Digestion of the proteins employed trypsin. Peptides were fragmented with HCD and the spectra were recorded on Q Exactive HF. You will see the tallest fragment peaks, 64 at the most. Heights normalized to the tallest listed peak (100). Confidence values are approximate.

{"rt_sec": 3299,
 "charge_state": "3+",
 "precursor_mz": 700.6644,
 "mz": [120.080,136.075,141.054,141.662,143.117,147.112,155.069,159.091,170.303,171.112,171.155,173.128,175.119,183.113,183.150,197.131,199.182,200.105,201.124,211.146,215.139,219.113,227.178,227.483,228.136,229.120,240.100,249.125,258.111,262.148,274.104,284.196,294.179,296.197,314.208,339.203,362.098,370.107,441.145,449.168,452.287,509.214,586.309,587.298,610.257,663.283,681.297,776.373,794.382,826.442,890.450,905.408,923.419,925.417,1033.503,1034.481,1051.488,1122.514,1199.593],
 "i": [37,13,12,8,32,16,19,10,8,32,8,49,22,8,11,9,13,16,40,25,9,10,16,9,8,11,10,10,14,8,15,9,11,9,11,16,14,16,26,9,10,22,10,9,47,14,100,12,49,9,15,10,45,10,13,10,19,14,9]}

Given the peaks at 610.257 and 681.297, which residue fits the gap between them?
The match is alanine (A): gap 71.040, residue mass 71.037.

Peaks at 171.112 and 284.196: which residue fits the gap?
The separation is 113.084, consistent with leucine or isoleucine (L/I) at residue mass 113.084.

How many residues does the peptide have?
Length: 19 residues.

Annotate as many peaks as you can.
175.119 [y1 +R], 262.148 [y2 +S], 509.214 [y4 +C[Carbamidomethyl]S], 610.257 [y5 +T], 681.297 [y6 +A], 794.382 [y7 +I], 923.419 [y8 +E], 1051.488 [y9 +Q], 1122.514 [y10 +A], 171.112 [b2 +GI], 284.196 [b3 +L], 663.283 [y6-H2O], 776.373 [y7-H2O], 905.408 [y8-H2O], 452.287 [b5-H2O], 143.117 [a2], 173.128 [int LS-CO], 183.113 [int LS-H2O], 201.124 [int LS], 219.113 [int FA], 296.197 [int ILS-H2O], 314.208 [int ILS], 362.098 [int MDD], 449.168 [int DDFA], 120.080 [imm F]

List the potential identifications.
GILSVMDDFAQEIATC[Carbamidomethyl]SSR
ID confidence: very strong

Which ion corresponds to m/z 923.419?
The signal at m/z 923.419 is annotated y8: the last 8 residues (EIATCSSR), charge 1+.

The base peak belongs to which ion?
Identity of m/z 681.297: y6 - the last 6 residues (ATCSSR), charge 1+.